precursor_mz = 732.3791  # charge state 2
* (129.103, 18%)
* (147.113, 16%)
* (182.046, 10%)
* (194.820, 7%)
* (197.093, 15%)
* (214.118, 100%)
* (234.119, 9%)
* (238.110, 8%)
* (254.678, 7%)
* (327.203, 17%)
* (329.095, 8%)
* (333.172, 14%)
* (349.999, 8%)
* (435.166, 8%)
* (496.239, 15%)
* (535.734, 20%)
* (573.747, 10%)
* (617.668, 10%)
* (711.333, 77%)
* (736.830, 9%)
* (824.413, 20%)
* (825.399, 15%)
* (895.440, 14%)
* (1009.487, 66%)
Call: VNLQNAITNYE[Carbamidomethyl]K [90%]
Modified residues: carbamidomethylation on E11
Error: +1.4 ppm
Bonds covered: 9 of 11
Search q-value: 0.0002
Precursor neutral mass: 1462.744 Da
Order not fixed by the main ion series: V1-N2, T8-N9
Assignments:
y1 +K	147.113
y2 +E[Carbamidomethyl]	333.172
y3 +Y	496.239
y5 +TN	711.333
y6 +I	824.413
y7 +A	895.440
y8 +N	1009.487
b2 +VN	214.118
b3 +L	327.203
y1-H2O	129.103
b2-NH3	197.093

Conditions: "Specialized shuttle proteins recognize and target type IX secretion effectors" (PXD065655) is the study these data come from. The biological source of the sample is Flavobacterium johnsoniae. Sample conditions: strain: CJ1827 (streptomycin-resistant derivative of ATCC 17061); material: cell lysate; medium: Casitone Yeast Extract (CYE); extract: anti-GFP co-immunoprecipitation after DSSO cross-linking. Enzyme: trypsin. Instrument = Q Exactive Plus. These are deconvoluted peaks, so an ion of higher charge, the precursor included, can appear at its 1+ m/z.